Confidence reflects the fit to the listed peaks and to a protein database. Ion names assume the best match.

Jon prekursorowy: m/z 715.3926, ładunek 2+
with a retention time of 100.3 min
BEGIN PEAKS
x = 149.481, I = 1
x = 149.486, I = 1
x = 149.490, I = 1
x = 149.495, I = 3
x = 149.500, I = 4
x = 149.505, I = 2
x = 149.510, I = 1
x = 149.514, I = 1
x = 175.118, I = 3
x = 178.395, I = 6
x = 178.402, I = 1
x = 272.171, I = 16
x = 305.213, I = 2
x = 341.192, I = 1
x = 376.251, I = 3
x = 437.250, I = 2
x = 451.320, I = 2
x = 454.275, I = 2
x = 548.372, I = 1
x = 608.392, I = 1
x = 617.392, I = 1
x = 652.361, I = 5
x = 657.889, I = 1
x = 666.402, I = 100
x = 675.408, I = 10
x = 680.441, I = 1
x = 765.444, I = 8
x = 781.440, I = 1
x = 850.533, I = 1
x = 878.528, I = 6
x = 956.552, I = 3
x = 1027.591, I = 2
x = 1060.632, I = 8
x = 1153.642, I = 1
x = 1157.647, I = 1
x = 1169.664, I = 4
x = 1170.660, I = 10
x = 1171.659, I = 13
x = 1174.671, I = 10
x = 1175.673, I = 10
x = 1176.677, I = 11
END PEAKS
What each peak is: y1 (175.118) | y2 (272.171) | tag ion (305.213) | y3-H3PO4 (341.192) | b1 (376.251) | y4-H3PO4 (454.275) | b3 (652.361) | prec-H3PO4++ (666.402) | y6-H3PO4 (680.441) | b4 (765.444) | a5 (850.533) | b5 (878.528) | y8-H3PO4 (956.552) | b7-H3PO4 (1060.632)
Call: (tmtpro)-AFELILS(ph)PR (0.99)
PTMs: a TMTpro tag on the N-terminus and phosphorylation on S7
Formula: C57[13C]7H106N13[15N]2O19P
Theoretical neutral mass: 1428.7703 Da
Intensity explained: 61%

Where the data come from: Source organism: Homo sapiens. Experimental condition: extract: phosphopeptide enrichment (Fe-NTA). Cleavage enzyme: trypsin. Peptides were fragmented with HCD and the spectra were recorded on Orbitrap Fusion Lumos.